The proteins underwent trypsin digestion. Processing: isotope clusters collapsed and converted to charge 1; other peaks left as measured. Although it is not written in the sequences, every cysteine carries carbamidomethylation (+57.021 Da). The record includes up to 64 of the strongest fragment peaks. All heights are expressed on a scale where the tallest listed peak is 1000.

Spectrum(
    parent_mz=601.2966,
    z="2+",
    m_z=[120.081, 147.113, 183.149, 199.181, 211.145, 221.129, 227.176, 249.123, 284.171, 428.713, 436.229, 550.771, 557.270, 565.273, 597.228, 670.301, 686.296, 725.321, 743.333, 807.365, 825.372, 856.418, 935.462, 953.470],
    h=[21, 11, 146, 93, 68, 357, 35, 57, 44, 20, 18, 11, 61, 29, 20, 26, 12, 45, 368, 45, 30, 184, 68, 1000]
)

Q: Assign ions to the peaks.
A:
147.113	y1 +K
284.171	y2 +H
557.270	y5 +GSE
743.333	y7 +GE
856.418	y8 +L
428.713	y8²⁺
953.470	y9 +P
550.771	y10²⁺ +F
249.123	b2 +TF
725.321	y7-H2O
935.462	y9-H2O
221.129	a2
183.149	PL-CO internal
211.145	PL internal
120.081	Imm-F

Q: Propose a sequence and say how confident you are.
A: TFPLGEGSEHK
Match probability: 0.99
Runners-up: none found